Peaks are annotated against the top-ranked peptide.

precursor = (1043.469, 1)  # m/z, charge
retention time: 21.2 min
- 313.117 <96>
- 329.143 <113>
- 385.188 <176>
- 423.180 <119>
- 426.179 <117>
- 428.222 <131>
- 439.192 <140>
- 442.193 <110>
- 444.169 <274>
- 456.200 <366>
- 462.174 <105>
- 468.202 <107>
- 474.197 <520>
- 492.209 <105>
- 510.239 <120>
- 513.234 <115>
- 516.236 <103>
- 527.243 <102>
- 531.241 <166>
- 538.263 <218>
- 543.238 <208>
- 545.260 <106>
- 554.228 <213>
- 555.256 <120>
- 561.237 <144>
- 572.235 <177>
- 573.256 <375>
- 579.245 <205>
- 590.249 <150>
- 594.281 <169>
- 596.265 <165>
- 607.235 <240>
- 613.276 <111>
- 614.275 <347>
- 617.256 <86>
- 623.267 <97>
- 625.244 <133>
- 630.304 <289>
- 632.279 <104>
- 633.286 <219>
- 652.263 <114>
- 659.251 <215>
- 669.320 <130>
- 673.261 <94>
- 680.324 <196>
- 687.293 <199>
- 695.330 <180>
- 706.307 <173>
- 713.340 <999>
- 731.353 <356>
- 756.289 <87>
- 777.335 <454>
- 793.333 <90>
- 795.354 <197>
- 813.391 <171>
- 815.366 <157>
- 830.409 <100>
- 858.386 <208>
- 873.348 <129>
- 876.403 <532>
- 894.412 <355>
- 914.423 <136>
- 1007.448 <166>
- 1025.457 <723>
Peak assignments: b8-H2O = 713.340 | precursor-H2O = 1025.457 | b9-H2O = 876.403 | b8 = 731.353 | b9 = 894.412 | b7 = 630.304 | y6 = 659.251 | y5-H2O = 554.228 | y5 = 572.235 | y8 = 873.348 | internal TGTY = 423.180 | y2 = 313.117 | y7-H2O = 756.289
Putative peptide: VAVDSTGTYM (prob. 99%)
Modifications: none | Chemical formula: C44H70N10O17S | Monoisotopic mass: 1042.4641 Da | Explained intensity: 33% | Bond coverage: 6 of 9 | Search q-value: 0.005 | Protein match: WD repeat-containing protein 46 (WDR46, O15213) | Species: Homo sapiens | Measured neutral mass: 1042.462 Da

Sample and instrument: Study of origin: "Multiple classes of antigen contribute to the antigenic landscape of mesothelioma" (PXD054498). Taxonomy: Homo sapiens. Recorded for this sample: material: pleural effusion cells; clinical group: epithelioid malignant pleural mesothelioma; extract: HLA class I peptides (W6/32 immunoprecipitation). Digestion: none; peptides measured without protease treatment. The instrument was Bruker Daltonics timsTOF series.